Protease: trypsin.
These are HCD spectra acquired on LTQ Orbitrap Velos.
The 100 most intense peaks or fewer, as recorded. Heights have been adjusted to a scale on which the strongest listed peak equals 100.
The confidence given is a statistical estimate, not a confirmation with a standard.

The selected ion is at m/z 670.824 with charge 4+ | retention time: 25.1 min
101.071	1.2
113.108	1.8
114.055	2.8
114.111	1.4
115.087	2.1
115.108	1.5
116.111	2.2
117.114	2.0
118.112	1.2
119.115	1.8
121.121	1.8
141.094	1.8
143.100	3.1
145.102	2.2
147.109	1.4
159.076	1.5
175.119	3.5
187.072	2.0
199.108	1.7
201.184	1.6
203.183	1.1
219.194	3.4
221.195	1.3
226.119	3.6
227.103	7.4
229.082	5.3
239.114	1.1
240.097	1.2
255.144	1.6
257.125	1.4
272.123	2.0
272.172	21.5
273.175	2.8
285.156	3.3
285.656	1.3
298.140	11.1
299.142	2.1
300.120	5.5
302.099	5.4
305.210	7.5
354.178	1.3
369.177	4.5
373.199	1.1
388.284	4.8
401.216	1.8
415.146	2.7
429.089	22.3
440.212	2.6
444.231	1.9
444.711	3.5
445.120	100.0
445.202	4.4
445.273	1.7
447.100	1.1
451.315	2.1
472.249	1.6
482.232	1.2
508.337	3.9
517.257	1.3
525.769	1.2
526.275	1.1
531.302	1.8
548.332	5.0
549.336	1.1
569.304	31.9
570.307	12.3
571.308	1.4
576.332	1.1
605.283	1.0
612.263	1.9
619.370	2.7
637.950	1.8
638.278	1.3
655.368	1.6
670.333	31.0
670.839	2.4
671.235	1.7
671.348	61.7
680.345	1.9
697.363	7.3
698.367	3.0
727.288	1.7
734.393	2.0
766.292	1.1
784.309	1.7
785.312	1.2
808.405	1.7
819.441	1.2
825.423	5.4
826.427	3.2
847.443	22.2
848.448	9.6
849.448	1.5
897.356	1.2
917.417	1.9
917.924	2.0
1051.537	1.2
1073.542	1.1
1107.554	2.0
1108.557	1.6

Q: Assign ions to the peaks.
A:
175.119	y1
272.172	y2
401.216	y3
472.249	y4
569.304	y5
285.156	y5(2+)
697.363	y6
825.423	y7
525.769	y9(2+)
1107.554	y10
917.417	y18(2+)
229.082	b2
300.120	b3
415.146	b4
847.443	b5
1073.542	b7
255.144	y2-NH3
517.257	y9-NH3(2+)
272.123	a3
819.441	a5
298.140	int PEA
302.099	int DAD
354.178	int PQQ
369.177	int PEAA
440.212	int PEAAA
482.232	int PQQQ
619.370	int ADK[+304.2054]
734.393	int DADK[+304.2054]
101.071	immonium Q
305.210	whole tag
113.108	reporter
114.111	reporter
115.108	reporter
116.111	reporter
117.114	reporter
118.112	reporter
119.115	reporter
121.121	reporter
273.175	y2 13C
285.656	y5(2+) 13C
299.142	int PEA 13C
526.275	y9(2+) 13C
570.307	y5 13C
571.308	y5 13C2
698.367	y6 13C
826.427	y7 13C
848.448	b5 13C
849.448	b5 13C2
917.924	y18(2+) 13C
1108.557	y10 13C

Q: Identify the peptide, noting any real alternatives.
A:
* [+42.0106]-ADADK[+304.2054]PEAAAGDDGPQQQPAEPR, probability 0.99